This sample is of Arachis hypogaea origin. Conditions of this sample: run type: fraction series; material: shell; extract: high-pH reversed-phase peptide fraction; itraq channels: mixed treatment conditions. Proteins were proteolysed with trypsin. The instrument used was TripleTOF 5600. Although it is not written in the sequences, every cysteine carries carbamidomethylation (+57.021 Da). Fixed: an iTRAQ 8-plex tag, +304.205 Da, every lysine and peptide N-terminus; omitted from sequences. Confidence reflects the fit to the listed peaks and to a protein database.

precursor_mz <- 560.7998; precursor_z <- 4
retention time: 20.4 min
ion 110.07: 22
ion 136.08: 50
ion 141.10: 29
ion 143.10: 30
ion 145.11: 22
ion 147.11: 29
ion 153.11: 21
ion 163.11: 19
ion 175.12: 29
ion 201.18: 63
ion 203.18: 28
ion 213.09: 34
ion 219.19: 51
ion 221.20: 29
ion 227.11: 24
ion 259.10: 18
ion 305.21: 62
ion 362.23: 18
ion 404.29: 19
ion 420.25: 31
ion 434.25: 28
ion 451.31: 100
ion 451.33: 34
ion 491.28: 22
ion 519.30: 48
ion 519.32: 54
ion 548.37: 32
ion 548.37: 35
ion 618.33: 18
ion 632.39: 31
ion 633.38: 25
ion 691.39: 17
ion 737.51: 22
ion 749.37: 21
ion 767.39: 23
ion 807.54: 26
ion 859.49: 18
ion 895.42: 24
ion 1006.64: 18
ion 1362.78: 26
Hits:
#1 KAPTPEEMMELEAR (prob. 0.60)
#2 something unlisted (prob. 0.40)
Peak annotations: y1+ +R = 175.12 | b1+ +K = 737.51 | b4+ +APT = 1006.64 | intact tag = 305.21